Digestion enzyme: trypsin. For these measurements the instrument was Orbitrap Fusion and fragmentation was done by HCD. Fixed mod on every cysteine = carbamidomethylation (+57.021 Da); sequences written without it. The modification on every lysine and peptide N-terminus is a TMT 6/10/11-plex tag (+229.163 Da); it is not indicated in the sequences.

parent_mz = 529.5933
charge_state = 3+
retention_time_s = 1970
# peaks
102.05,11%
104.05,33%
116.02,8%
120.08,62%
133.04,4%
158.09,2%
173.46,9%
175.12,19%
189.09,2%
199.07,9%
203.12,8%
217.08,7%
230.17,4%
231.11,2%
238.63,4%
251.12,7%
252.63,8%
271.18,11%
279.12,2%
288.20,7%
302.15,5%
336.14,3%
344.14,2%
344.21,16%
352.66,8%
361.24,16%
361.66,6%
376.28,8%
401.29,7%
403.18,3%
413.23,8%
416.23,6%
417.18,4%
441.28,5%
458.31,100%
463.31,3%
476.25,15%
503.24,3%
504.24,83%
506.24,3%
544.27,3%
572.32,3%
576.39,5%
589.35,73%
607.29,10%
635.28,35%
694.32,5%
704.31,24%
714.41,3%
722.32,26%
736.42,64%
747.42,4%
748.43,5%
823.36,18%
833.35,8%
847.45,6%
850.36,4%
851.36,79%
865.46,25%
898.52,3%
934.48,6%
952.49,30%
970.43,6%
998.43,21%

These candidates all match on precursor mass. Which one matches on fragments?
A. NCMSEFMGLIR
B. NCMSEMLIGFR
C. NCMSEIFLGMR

Option A.

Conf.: 99%
Fragment ions:
  102.05 immonium E
  104.05 immonium M
  120.08 immonium F
  133.04 immonium C(cam)
  158.09 y1-17
  175.12 y1
  189.09 internal SE-28
  199.07 internal SE-18
  217.08 internal SE
  230.17 cleaved tag
  251.12 internal FM-28
  271.18 y2-17
  279.12 internal FM
  288.20 y2
  302.15 internal MGL
  336.14 internal FMG
  344.21 b1
  401.29 y3
  441.28 y4-17
  458.31 y4
  476.25 a2
  504.24 b2
  572.32 y5-17
  589.35 y5
  607.29 a3
  635.28 b3
  694.32 a4
  704.31 b4-18
  722.32 b4
  736.42 y6
  823.36 a5
  833.35 b5-18
  847.45 y7-18
  851.36 b5
  865.46 y7
  934.48 y8-18
  952.49 y8
  970.43 a6
  998.43 b6